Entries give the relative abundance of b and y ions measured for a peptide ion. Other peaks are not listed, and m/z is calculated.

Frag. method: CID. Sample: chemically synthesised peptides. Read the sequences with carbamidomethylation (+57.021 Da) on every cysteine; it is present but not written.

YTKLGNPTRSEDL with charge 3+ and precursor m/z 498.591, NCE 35
197.110 ... 1 b3++
247.129 ... 12 y2+
265.118 ... 13 b2+
282.163 ... 1 b5++
310.156 ... 1 y5++
339.184 ... 8 b6++
360.680 ... 1 y6++
376.171 ... 1 y3+
387.711 ... 2 b7++
393.213 ... 1 b3+
409.206 ... 84 y7++
438.235 ... 8 b8++
463.203 ... 3 y4+
466.228 ... 5 y8++
494.738 ... 1 y9++
506.297 ... 1 b4+
516.285 ... 6 b9++
551.280 ... 4 y10++
559.801 ... 3 b10++
563.319 ... 6 b5+
615.328 ... 83 y11++
619.305 ... 14 y5+
624.323 ... 21 b11++
665.852 ... 27 y12++
677.362 ... 31 b6+
681.836 ... 100 b12++
720.352 ... 6 y6+
774.414 ... 1 b7+
817.405 ... 21 y7+
875.462 ... 1 b8+
931.448 ... 1 y8+
988.469 ... 1 y9+
1101.553 ... 1 y10+

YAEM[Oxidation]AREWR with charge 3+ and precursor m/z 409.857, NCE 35
175.119 ... 1 y1+
235.108 ... 10 b2+
323.675 ... 1 y4++
359.193 ... 4 y5++
361.198 ... 5 y2+
364.150 ... 1 b3+
369.666 ... 1 b6++
432.711 ... 6 y6++
434.187 ... 2 b7++
490.241 ... 1 y3+
497.232 ... 100 y7++
511.186 ... 1 b4+
527.227 ... 1 b8++
532.751 ... 39 y8++
582.223 ... 1 b5+
646.342 ... 1 y4+
717.379 ... 1 y5+
738.324 ... 1 b6+

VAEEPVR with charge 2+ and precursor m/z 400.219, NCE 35
171.113 ... 39 b2+
175.119 ... 3 y1+
250.645 ... 1 y4++
274.187 ... 1 y2+
300.155 ... 9 b3+
315.166 ... 18 y5++
350.685 ... 8 y6++
371.240 ... 20 y3+
429.198 ... 11 b4+
500.283 ... 23 y4+
526.251 ... 1 b5+
625.319 ... 1 b6+
629.325 ... 100 y5+
700.362 ... 14 y6+

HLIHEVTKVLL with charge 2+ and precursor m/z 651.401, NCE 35
245.186 ... 3 y2+
251.150 ... 5 b2+
287.202 ... 1 y5++
336.736 ... 1 y6++
344.254 ... 1 y3+
364.234 ... 3 b3+
365.206 ... 1 b6++
401.258 ... 2 y7++
415.730 ... 1 b7++
469.787 ... 1 y8++
472.349 ... 2 y4+
479.777 ... 9 b8++
501.293 ... 2 b4+
526.329 ... 1 y9++
529.311 ... 27 b9++
573.397 ... 4 y5+
585.853 ... 100 b10++
630.336 ... 5 b5+
672.465 ... 1 y6+
729.404 ... 6 b6+
801.508 ... 4 y7+
830.452 ... 4 b7+
938.567 ... 4 y8+
958.547 ... 4 b8+
1051.651 ... 4 y9+
1057.615 ... 3 b9+
1164.735 ... 1 y10+
1170.699 ... 1 b10+

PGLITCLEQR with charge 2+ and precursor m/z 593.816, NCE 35
175.119 ... 1 y1+
268.166 ... 31 b3+
303.178 ... 16 y2+
353.171 ... 25 y5++
381.250 ... 16 b4+
403.695 ... 1 y6++
432.220 ... 10 y3+
460.237 ... 1 y7++
482.297 ... 6 b5+
516.779 ... 3 y8++
545.290 ... 9 y9++
545.304 ... 9 y4+
642.328 ... 3 b6+
705.335 ... 29 y5+
755.412 ... 5 b7+
806.383 ... 100 y6+
884.455 ... 15 b8+
919.467 ... 32 y7+
1012.513 ... 4 b9+
1032.551 ... 9 y8+
1089.572 ... 10 y9+

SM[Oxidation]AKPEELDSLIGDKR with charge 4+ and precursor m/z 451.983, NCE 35
152.111 ... 3 y2++
159.092 ... 1 y4+++
175.119 ... 3 y1+
209.624 ... 1 y3++
234.482 ... 1 y6+++
235.075 ... 8 b2+
238.135 ... 2 y4++
266.133 ... 1 b5++
294.677 ... 7 y5++
303.214 ... 12 y2+
306.112 ... 1 b3+
330.655 ... 1 b6++
339.529 ... 2 y9+++
351.219 ... 2 y6++
382.544 ... 2 y10+++
394.735 ... 8 y7++
395.176 ... 8 b7++
418.241 ... 3 y3+
425.558 ... 2 y11+++
434.207 ... 7 b4+
452.248 ... 1 y8++
457.909 ... 5 y12+++
475.262 ... 19 y4+
500.607 ... 10 y13+++
508.790 ... 18 y9++
509.232 ... 18 b9++
524.286 ... 100 y14+++
531.260 ... 1 b5+
544.271 ... 7 b15+++
552.747 ... 8 b10++
573.298 ... 34 y15+++
573.312 ... 34 y10++
588.346 ... 9 y5+
609.290 ... 2 b11++
637.833 ... 1 y11++
660.302 ... 2 b6+
665.832 ... 1 b12++
686.359 ... 70 y12++
694.342 ... 1 b13++
701.430 ... 1 y6+
750.407 ... 1 y13++
751.856 ... 2 b14++
788.462 ... 1 y7+
789.345 ... 4 b7+
815.903 ... 1 b15++
859.443 ... 1 y15++
902.429 ... 1 b8+
1016.573 ... 1 y9+
1017.456 ... 1 b9+
1104.488 ... 1 b10+
1217.572 ... 1 b11+

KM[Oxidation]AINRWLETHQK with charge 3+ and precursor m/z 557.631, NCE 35
174.091 ... 1 b3++
257.143 ... 4 y4++
275.171 ... 4 y2+
276.138 ... 1 b2+
321.664 ... 1 y5++
347.175 ... 1 b3+
365.705 ... 2 b6++
378.206 ... 1 y6++
412.230 ... 1 y3+
460.259 ... 2 b4+
471.246 ... 1 y7++
513.278 ... 9 y4+
515.287 ... 15 b8++
549.296 ... 4 y8++
574.302 ... 1 b5+
579.808 ... 9 b9++
606.318 ... 3 y9++
630.332 ... 1 b10++
642.321 ... 3 y5+
662.860 ... 3 y10++
698.861 ... 60 b11++
755.405 ... 4 y6+
762.891 ... 39 b12++
771.896 ... 100 y12++
916.482 ... 1 b7+
941.484 ... 2 y7+
1029.566 ... 1 b8+
1097.585 ... 1 y8+
1158.609 ... 1 b9+
1211.628 ... 1 y9+
1259.656 ... 1 b10+
1395.749 ... 1 y11+
1396.715 ... 1 b11+

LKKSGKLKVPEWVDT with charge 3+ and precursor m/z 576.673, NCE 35
229.160 ... 1 b4++
235.092 ... 7 y2+
242.186 ... 3 b2+
321.719 ... 1 b6++
334.161 ... 1 y3+
370.281 ... 1 b3+
378.261 ... 1 b7++
442.308 ... 2 b8++
457.313 ... 1 b4+
487.253 ... 1 y8++
491.842 ... 8 b9++
514.335 ... 1 b5+
520.240 ... 5 y4+
540.369 ... 1 b10++
604.890 ... 4 b11++
636.353 ... 1 y11++
642.430 ... 1 b6+
649.283 ... 1 y5+
679.869 ... 2 y12++
697.930 ... 15 b12++
743.917 ... 13 y13++
746.336 ... 2 y6+
747.464 ... 100 b13++
755.514 ... 2 b7+
804.977 ... 51 b14++
807.964 ... 1 y14++
845.404 ... 1 y7+
883.609 ... 1 b8+
973.499 ... 1 y8+
982.677 ... 1 b9+
1079.730 ... 1 b10+
1086.583 ... 1 y9+
1271.699 ... 1 y11+
1358.731 ... 1 y12+

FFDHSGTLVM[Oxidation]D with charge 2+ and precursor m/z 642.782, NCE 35
281.080 ... 29 y2+
295.144 ... 6 b2+
346.145 ... 1 b6++
380.149 ... 17 y3+
410.171 ... 7 b3+
438.200 ... 1 y8++
453.211 ... 2 b8++
493.233 ... 8 y4+
502.745 ... 12 b9++
547.230 ... 8 b4+
569.248 ... 8 y10++
576.263 ... 100 b10++
594.280 ... 6 y5+
634.262 ... 41 b5+
651.302 ... 1 y6+
691.283 ... 5 b6+
738.334 ... 5 y7+
792.331 ... 8 b7+
875.393 ... 6 y8+
905.415 ... 16 b8+
990.420 ... 21 y9+
1004.484 ... 46 b9+
1137.488 ... 1 y10+
1151.519 ... 2 b10+

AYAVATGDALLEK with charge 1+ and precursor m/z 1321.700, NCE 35
389.239 ... 4 y3+
405.213 ... 3 b4+
476.250 ... 7 b5+
502.324 ... 20 y4+
573.361 ... 100 y5+
577.298 ... 7 b6+
634.320 ... 2 b7+
688.388 ... 18 y6+
745.409 ... 59 y7+
749.346 ... 13 b8+
820.384 ... 37 b9+
846.457 ... 71 y8+
917.494 ... 81 y9+
933.468 ... 57 b10+
1016.562 ... 42 y10+
1046.552 ... 36 b11+
1087.599 ... 43 y11+
1175.594 ... 33 b12+
1250.663 ... 4 y12+